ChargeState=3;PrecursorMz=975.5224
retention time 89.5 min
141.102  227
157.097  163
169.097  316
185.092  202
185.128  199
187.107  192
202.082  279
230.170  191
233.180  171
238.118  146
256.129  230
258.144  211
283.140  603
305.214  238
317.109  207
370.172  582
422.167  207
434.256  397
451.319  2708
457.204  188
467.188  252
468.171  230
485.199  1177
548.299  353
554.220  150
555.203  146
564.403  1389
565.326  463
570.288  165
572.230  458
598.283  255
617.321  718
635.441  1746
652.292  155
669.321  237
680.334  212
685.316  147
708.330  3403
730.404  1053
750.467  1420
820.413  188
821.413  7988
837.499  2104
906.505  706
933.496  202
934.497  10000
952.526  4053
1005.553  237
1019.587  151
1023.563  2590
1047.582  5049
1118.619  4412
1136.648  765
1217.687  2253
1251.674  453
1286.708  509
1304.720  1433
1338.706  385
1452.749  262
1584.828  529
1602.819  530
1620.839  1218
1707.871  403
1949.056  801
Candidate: (tmtpro)-ENC(cam)LILAVSPANSDLAN(deam)SDALK(tmtpro) (0.99)
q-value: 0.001
Protein's organism: Rattus norvegicus
Order taken from the database: P10-A11
Fragment ions:
141.102  227 int. PA-CO
157.097  163 int. SP-CO
169.097  316 int. PA
185.092  202 int. SP
185.128  199 int. LA
187.107  192 int. VS
202.082  279 int. NS
230.170  191 unknown
233.180  171 unknown
238.118  146 int. SPA-H2O
256.129  230 int. SPA
258.144  211 int. AVS
283.140  603 int. PAN
305.214  238 intact tag
317.109  207 int. NSD
370.172  582 int. SPAN
422.167  207 unknown
434.256  397 b(1)
451.319  2708 y(1)
457.204  188 unknown
467.188  252 unknown
468.171  230 unknown
485.199  1177 int. PANSD
548.299  353 b(2)
554.220  150 unknown
555.203  146 unknown
564.403  1389 y(2)
565.326  463 unknown
570.288  165 unknown
572.230  458 unknown
598.283  255 int. PANSDL
617.321  718 unknown
635.441  1746 y(3)
652.292  155 unknown
669.321  237 unknown
680.334  212 a(3)
685.316  147 unknown
708.330  3403 b(3)
730.404  1053 unknown
750.467  1420 y(4)
820.413  188 unknown
821.413  7988 b(4)
837.499  2104 y(5)
906.505  706 a(5)
933.496  202 unknown
934.497  10000 b(5)
952.526  4053 y(6)
1005.553  237 y(7)-H2O
1019.587  151 a(6)
1023.563  2590 y(7)
1047.582  5049 b(6)
1118.619  4412 b(7)
1136.648  765 y(8)
1217.687  2253 b(8)
1251.674  453 y(9)
1286.708  509 b(9)-H2O
1304.720  1433 b(9)
1338.706  385 y(10)
1452.749  262 y(11)
1584.828  529 unknown
1602.819  530 y(13)-H2O
1620.839  1218 y(13)
1707.871  403 y(14)
1949.056  801 unknown

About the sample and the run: This one is from Rattus norvegicus. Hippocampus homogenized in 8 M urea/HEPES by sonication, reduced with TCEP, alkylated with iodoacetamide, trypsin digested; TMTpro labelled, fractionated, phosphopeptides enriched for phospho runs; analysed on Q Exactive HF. The sample: material: hippocampus; time: aged (70 weeks old at start); tmt mix: ethanol gavage and water gavage rats; fraction: 23. The protease here was trypsin. The peptides were measured on Q Exactive HF.